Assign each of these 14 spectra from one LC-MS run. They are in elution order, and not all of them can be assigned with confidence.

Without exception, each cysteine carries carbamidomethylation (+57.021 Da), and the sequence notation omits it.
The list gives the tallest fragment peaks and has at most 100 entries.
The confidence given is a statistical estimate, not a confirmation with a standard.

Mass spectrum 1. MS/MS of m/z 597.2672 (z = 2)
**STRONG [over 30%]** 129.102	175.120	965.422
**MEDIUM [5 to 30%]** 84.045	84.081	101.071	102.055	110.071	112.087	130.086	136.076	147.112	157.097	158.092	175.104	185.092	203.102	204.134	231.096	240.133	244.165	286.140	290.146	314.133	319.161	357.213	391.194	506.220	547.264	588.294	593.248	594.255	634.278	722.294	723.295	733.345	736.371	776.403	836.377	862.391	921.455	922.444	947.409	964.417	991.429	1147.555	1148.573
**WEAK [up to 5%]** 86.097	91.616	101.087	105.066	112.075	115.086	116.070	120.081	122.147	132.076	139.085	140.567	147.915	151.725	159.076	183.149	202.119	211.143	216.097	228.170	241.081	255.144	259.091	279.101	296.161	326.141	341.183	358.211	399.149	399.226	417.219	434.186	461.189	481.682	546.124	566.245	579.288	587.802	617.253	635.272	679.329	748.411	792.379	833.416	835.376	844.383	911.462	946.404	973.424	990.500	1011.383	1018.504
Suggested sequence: TTEEVQDTDR
Certainty: 99%
Mods: none
Calculated mass: 1192.5208 Da
Order not fixed by the main ion series: none
Marked peaks:
175.120	y_1
185.092	b_2-H2O
991.429	y_8
634.278	y_5
733.345	y_6
862.391	y_7
203.102	b_2
391.194	y_3
506.220	y_4
102.055	imm. E
101.071	imm. Q
290.146	y_2
158.092	y_1-NH3
84.045	imm. E-H2O
314.133	b_3-H2O
112.087	imm. R-NH3
617.253	y_5-NH3
461.189	b_4
844.383	y_7-H2O
973.424	y_8-H2O

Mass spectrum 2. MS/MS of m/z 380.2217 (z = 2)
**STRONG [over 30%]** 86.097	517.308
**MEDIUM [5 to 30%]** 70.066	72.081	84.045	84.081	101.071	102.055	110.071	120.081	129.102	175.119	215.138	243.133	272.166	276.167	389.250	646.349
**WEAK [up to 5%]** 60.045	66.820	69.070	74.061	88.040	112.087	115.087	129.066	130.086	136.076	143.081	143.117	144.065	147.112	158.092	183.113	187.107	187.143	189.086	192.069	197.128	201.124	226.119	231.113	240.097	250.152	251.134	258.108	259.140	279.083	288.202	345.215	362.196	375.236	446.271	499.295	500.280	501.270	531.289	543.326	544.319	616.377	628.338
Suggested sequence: LEAALSR
Certainty: 80%
Marked peaks:
86.097	imm. L/I
517.308	y_5
215.138	a_2
646.349	y_6
175.119	y_1
84.045	imm. E-H2O
243.133	b_2
102.055	imm. E
183.113	LS-H2O internal
500.280	y_5-NH3
446.271	y_4
250.152	y_5-H2O++
499.295	y_5-H2O
628.338	y_6-H2O
115.087	AA-CO internal
158.092	y_1-NH3
143.081	AA internal
375.236	y_3
112.087	imm. R-NH3
60.045	imm. S
201.124	LS internal

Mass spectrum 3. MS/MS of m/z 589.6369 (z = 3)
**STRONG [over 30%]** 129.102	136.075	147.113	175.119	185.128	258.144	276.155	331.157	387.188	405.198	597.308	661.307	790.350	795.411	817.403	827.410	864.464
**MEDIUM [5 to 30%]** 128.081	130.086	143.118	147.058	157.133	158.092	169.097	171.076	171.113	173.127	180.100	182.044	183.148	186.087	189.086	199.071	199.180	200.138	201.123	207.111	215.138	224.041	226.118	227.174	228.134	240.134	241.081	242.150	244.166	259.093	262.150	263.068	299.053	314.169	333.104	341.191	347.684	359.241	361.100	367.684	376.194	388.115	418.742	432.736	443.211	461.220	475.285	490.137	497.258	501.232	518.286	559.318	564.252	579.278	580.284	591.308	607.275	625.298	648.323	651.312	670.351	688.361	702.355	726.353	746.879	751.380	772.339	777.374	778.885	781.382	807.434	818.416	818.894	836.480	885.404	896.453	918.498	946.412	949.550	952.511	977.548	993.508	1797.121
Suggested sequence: LPSRPGAQGIEPQNM(+15.99)R
Certainty: 99%
Mods: oxidation on M15
Calculated mass: 1765.8894 Da
Order not fixed by the main ion series: S3-G6, A7-Q8, Q13-M15
Marked peaks:
597.308	y_5-CH4SO
661.307	y_5
175.119	y_1
864.464	b_9
795.411	y_15-CH4SO++
331.157	y_5++
790.350	y_6
827.410	y_15++
726.353	y_13-H2O++
226.118	PGA internal
443.211	y_7-H2O++
432.736	b_9++
746.879	y_14-CH4SO++
580.284	y_10++
778.885	y_14++
949.550	a_10
341.191	PSR internal
183.148	a_2
896.453	y_8-CH4SO
158.092	y_1-NH3
564.252	y_4
977.548	b_10
818.894	y_15-NH3++
772.339	y_6-H2O
807.434	b_8

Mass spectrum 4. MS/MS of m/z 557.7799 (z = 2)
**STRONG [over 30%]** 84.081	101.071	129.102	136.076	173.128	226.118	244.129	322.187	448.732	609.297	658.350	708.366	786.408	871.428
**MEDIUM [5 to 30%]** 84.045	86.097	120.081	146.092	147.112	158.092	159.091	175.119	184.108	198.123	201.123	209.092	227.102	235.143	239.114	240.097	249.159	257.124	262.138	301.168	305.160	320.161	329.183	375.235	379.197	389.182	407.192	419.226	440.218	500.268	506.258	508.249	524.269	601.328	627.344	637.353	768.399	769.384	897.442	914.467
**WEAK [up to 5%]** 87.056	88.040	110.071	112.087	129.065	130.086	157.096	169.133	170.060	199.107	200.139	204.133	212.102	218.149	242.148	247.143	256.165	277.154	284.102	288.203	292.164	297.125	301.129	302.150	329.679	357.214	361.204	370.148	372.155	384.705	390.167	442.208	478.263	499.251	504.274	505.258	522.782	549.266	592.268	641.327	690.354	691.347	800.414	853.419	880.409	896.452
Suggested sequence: DKYVTGEFR
Certainty: 99%
Mods: none
Calculated mass: 1113.5455 Da
Order not fixed by the main ion series: G6-E7
Marked peaks:
871.428	y_7
708.366	y_6
609.297	y_5
226.118	b_2-H2O
244.129	b_2
84.081	imm. K-NH3
322.187	y_2
136.076	imm. Y
407.192	b_3
175.119	y_1
389.182	b_3-H2O
508.249	y_4
84.045	imm. E-H2O
227.102	b_2-NH3
506.258	b_4
305.160	y_2-NH3
500.268	y_8++
158.092	y_1-NH3
379.197	a_3
120.081	imm. F
549.266	parent-NH3++
390.167	b_3-NH3
478.263	a_4
592.268	y_5-NH3
690.354	y_6-H2O
853.419	y_7-H2O
112.087	imm. R-NH3
292.164	KY internal
88.040	a_1
Likely also present: SLQQGPESLR/2 at m/z 557.80, with b_2 201.123, y_2 288.203, b_3 329.183, y_3 375.235, y_4 504.274, y_5 601.328, y_6 658.350, y_7 786.408, y_8 914.467

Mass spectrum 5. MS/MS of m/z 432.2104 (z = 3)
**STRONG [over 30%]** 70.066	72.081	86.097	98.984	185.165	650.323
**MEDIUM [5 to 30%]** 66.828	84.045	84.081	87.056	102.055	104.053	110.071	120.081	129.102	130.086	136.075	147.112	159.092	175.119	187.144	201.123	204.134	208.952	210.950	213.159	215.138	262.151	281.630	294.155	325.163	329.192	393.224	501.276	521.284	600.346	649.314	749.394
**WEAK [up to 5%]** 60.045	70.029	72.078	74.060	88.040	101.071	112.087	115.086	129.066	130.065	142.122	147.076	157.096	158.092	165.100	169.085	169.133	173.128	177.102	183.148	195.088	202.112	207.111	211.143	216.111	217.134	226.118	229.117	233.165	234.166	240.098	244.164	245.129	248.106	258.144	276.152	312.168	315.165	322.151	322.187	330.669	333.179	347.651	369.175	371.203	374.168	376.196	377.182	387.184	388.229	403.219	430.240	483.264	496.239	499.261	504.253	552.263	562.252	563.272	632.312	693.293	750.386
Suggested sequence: RVDQNWYEGK
Certainty: 99%
Mods: none
Calculated mass: 1293.6102 Da
Order not fixed by the main ion series: R1-D3, N5-W6
Marked peaks:
72.081	imm. V
120.081	b_2-NH3++
129.102	y_1-H2O
84.081	imm. K-NH3
136.075	imm. Y
147.112	y_1
84.045	imm. E-H2O
102.055	imm. E
130.086	y_1-NH3
159.092	imm. W
204.134	y_2
87.056	imm. N
101.071	imm. Q
74.060	y_1++
371.203	b_3
315.165	y_3-H2O
177.102	b_3-H2O++
496.239	y_4
88.040	imm. D
112.087	imm. R-NH3
333.179	y_3
499.261	b_4
Likely also present: HGVHMMVATPGR/3 at m/z 431.55, with y_1 175.119, b_2 195.088, b_3 294.155, y_3 329.192, y_4 430.240, y_5 501.276, b_5 562.252, y_6 600.346, b_6 693.293

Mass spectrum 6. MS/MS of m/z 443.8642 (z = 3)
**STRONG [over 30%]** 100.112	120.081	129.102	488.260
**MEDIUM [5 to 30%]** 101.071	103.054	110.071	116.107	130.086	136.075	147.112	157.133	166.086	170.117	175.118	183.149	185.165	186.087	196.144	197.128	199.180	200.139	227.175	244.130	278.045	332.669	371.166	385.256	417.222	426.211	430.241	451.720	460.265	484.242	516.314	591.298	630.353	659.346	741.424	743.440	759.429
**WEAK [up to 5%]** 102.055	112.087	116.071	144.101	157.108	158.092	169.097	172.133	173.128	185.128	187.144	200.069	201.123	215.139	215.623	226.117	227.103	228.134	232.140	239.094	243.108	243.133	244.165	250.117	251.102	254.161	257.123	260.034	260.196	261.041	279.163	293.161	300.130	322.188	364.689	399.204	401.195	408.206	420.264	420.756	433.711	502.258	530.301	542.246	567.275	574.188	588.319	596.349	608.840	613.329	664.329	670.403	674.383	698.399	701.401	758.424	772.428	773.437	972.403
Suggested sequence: KDYLAHSSM(+15.99)DF
Certainty: 99%
Mods: oxidation on M9
Calculated mass: 1328.5707 Da
Order not fixed by the main ion series: K1-D2, Y3-H6, M9-D10
Marked peaks:
120.081	imm. F
136.075	imm. Y
110.071	imm. H
166.086	y_1
451.720	b_8++
244.130	b_2
227.103	b_2-NH3
399.204	b_7-H2O++
364.689	b_6++
226.117	b_2-H2O
322.188	LAH internal
408.206	b_7++
Likely also present: RPYAPINANAIK/3 at m/z 443.25, with y_1 147.112, b_2 254.161, y_2 260.196, b_3 417.222, b_4 488.260, y_5 516.314, y_6 630.353, b_6 698.399, y_7 743.440

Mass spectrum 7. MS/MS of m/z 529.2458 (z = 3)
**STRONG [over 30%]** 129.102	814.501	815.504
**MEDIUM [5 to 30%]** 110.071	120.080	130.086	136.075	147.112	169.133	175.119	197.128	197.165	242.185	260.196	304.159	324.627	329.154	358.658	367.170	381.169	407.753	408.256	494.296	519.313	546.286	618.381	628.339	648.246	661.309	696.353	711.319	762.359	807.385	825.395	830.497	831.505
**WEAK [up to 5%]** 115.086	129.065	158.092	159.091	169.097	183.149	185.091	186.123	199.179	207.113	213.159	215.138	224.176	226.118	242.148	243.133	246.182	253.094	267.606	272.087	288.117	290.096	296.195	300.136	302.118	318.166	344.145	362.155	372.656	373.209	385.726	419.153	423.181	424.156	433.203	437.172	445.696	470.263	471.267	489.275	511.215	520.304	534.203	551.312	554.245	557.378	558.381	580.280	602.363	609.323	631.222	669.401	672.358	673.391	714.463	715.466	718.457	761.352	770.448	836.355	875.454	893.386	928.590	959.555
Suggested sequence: SHHDGNLESDSFLK
Certainty: 99%
Mods: none
Calculated mass: 1584.7168 Da
Order not fixed by the main ion series: S1-H3, D4-G5, S11-F12
Marked peaks:
129.102	y_1-H2O
648.246	b_6
696.353	y_6
147.112	y_1
120.080	imm. F
130.086	y_1-NH3
825.395	y_7
324.627	b_6++
242.185	y_2-H2O
110.071	imm. H
807.385	y_7-H2O
381.169	b_7++
494.296	y_4
260.196	y_2
424.156	HDGN internal
344.145	b_3-H2O
290.096	SDS internal
437.172	b_8-NH3++
609.323	y_5
631.222	b_6-NH3
372.656	b_7-NH3++
534.203	b_5
272.087	SDS-H2O internal
362.155	b_3
267.606	b_5++

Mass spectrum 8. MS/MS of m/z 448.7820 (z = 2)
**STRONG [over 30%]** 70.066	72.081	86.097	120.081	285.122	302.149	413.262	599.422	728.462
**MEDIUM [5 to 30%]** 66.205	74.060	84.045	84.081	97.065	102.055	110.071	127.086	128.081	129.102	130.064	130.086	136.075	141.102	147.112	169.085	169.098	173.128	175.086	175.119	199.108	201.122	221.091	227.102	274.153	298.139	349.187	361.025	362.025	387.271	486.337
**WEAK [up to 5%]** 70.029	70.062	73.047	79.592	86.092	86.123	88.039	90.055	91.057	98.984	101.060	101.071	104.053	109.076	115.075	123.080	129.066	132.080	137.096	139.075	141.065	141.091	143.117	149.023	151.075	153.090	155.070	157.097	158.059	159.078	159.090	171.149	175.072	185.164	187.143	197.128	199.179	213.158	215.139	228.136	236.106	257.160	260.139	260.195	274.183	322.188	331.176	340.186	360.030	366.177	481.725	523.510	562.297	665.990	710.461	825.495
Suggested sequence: APELVLVR
Certainty: 99%
Mods: none
Calculated mass: 895.5491 Da
Order not fixed by the main ion series: none
Marked peaks:
72.081	imm. V
86.097	imm. L/I
70.066	imm. P
599.422	y_5
728.462	y_6
413.262	y_7++
486.337	y_4
141.102	a_2
227.102	PE internal
175.119	y_1
387.271	y_3
169.098	b_2
199.108	PE-CO internal
298.139	b_3
84.045	imm. E-H2O
102.055	imm. E
340.186	PEL internal
274.183	y_2
710.461	y_6-H2O
185.164	LV-CO internal
257.160	y_2-NH3
213.158	LV internal

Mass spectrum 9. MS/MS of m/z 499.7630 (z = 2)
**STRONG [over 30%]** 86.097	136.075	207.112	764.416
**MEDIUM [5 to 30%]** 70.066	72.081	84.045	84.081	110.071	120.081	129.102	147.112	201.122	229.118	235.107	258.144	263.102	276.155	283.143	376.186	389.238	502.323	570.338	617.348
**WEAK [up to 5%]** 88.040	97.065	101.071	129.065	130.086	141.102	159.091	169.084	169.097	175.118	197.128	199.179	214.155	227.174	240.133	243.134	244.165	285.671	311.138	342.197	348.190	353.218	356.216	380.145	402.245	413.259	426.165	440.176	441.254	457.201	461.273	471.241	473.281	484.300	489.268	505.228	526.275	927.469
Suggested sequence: AYFDLLEK
Certainty: 99%
Mods: none
Calculated mass: 997.5120 Da
Order not fixed by the main ion series: A1-Y2
Marked peaks:
136.075	imm. Y
207.112	a_2
86.097	imm. L/I
764.416	y_6
120.081	imm. F
376.186	FDL internal
617.348	y_5
235.107	b_2
147.112	y_1
276.155	y_2
502.323	y_4
258.144	y_2-H2O
389.238	y_3
129.102	y_1-H2O
201.122	DL-CO internal
229.118	DL internal
84.045	imm. E-H2O
84.081	imm. K-NH3
263.102	FD internal
283.143	YF-CO internal
130.086	y_1-NH3
243.134	LE internal
489.268	FDLL internal
227.174	LL internal
199.179	LL-CO internal
88.040	imm. D
426.165	YFD internal
311.138	YF internal
356.216	LLE internal
471.241	DLLE internal

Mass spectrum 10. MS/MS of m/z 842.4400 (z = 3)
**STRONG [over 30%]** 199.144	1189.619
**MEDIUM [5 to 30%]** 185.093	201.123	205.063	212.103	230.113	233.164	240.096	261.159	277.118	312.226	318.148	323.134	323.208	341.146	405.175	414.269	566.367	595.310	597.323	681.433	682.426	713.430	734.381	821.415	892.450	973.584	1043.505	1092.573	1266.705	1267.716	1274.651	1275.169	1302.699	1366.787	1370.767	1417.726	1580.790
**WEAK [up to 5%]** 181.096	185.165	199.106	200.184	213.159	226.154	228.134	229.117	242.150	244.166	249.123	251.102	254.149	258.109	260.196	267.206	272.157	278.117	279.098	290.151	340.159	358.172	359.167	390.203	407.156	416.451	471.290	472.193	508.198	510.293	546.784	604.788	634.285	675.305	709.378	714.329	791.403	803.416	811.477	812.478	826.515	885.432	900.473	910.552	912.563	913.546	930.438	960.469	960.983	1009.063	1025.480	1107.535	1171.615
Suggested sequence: VVIFEQTQYDLPSIASHSSYLK
Certainty: 90%
Mods: none
Calculated mass: 2524.2850 Da
Order not fixed by the main ion series: F4-Q8, S13-I14, S19-Y20, L21-K22
Marked peaks:
1189.619	y_11
199.144	b_2
892.450	y_8
230.113	QT internal
233.164	IF-CO internal
312.226	b_3
821.415	y_7
595.310	y_11++
201.123	SI internal
1580.790	y_14
261.159	IF internal
1302.699	y_12
1417.726	y_13
1043.505	b_19-NH3++
597.323	y_5
277.118	FE internal
1092.573	y_10
734.381	y_6
212.103	QT-H2O internal
240.096	EQ-H2O internal
405.175	FEQ internal
185.093	PS internal
1025.480	y_18-NH3++
249.123	FE-CO internal
258.109	EQ internal
1171.615	y_11-H2O
390.203	IFE internal
1107.535	y_19++
213.159	VI internal
510.293	y_4
229.117	DL internal
185.165	VI-CO internal
254.149	SIA-H2O internal
272.157	SIA internal
960.469	y_17-H2O++
407.156	QYD internal
340.159	QTQ-H2O internal
358.172	QTQ internal
279.098	YD internal
260.196	y_2
546.784	y_10++
251.102	SY internal

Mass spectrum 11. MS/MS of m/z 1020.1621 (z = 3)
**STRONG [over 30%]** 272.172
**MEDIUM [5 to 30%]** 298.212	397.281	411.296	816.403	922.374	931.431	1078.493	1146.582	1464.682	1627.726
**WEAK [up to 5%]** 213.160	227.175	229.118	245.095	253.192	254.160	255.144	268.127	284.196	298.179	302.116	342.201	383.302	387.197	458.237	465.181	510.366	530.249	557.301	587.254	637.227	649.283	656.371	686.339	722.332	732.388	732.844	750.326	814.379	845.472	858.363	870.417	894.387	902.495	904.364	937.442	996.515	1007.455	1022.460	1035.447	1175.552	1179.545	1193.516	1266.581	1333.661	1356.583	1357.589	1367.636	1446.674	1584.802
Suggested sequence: IAIIVGDYGPM(+15.99)WVYPTSTFDCVVADPR
Certainty: 99%
Mods: oxidation on M11
Calculated mass: 3057.4616 Da
Order not fixed by the main ion series: I1-I3, G6-Y8, P10-M11, W12-V13, P26-R27
Marked peaks:
272.172	y_2
1464.682	y_13
298.212	b_3
1146.582	b_11
397.281	AIIV internal
1627.726	y_14
931.431	y_8
816.403	y_7
411.296	b_4
1078.493	y_9
557.301	y_5
510.366	b_5
1179.545	y_10
649.283	PTSTFD internal
383.302	a_4
1266.581	y_11
902.495	b_9
814.379	y_14++
255.144	y_2-NH3
732.844	y_13++
1367.636	y_12
227.175	II internal
1446.674	y_13-H2O
458.237	y_4
465.181	YGPM(+15.99) internal
845.472	b_8
245.095	PM(+15.99) internal
656.371	y_6
387.197	y_3
302.116	GPM(+15.99) internal
254.160	y_2-H2O
213.160	IV internal

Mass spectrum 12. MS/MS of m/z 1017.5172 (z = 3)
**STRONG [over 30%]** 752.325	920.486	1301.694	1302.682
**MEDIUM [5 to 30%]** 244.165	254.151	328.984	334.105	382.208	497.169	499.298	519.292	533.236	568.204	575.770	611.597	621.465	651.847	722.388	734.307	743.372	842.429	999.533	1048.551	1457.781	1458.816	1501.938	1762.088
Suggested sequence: M(+15.99)DAYALAPYSGAGPLVGVPGVGAPTPFSFPK
Certainty: 90%
Mods: oxidation on M1
Calculated mass: 3049.5259 Da
Order not fixed by the main ion series: M1-A3, L6-A7, P8-V16, G17-V18, P19-V21, G22-A23, P24-T25, P26-F29, P30-K31
Marked peaks:
1301.694	y_13
920.486	y_8
752.325	b_7
1048.551	y_10
334.105	b_3
722.388	y_6
244.165	y_2
568.204	b_5
1457.781	y_15
382.208	PGVGA internal
533.236	PYSGAG internal
254.151	GVP internal
734.307	b_7-H2O
497.169	b_4

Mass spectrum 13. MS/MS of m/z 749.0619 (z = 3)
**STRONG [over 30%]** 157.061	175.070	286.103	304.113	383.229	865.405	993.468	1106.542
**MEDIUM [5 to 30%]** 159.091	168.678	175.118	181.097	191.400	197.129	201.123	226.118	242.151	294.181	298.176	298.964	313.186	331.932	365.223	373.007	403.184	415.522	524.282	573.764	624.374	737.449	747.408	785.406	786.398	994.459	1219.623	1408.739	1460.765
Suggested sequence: SSEVPTLALQLLQDPESYVR
Certainty: 99%
Mods: none
Calculated mass: 2244.1638 Da
Order not fixed by the main ion series: P5-A8, L9-Q10, D14-E16, S17-V19
Marked peaks:
993.468	y_8
286.103	b_3-H2O
304.113	b_3
865.405	y_7
1106.542	y_9
383.229	PTLA internal
175.070	b_2
157.061	b_2-H2O
175.118	y_1
1219.623	y_10
524.282	y_4
1460.765	y_12
403.184	b_4
785.406	b_8
624.374	PTLALQ internal
313.186	ALQ internal
298.176	VPT internal
242.151	LQ internal
197.129	VP internal

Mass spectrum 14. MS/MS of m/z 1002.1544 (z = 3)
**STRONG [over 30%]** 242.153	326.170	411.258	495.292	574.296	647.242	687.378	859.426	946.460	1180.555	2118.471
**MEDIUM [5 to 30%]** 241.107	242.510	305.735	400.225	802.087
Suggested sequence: TLQGLPLDLPLEEEM(+15.99)ESFSGDLGNLDR
Certainty: 60%
Marked peaks:
574.296	y_5
946.460	y_9
326.170	b_3-NH3
1180.555	y_11
687.378	y_6
859.426	y_8
495.292	b_5-H2O

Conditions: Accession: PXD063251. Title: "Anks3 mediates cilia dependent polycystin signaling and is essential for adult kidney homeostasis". The sample was taken from Mus musculus. Conditions of this sample: strain: Pkd1 flox/flox; Pax8rtTA; TetOCre; material: primary kidney cell culture; extract: anti-Anks3 immunoprecipitate, 75 kDa gel band. Enzyme used for proteolysis: trypsin. Run on Q Exactive Plus.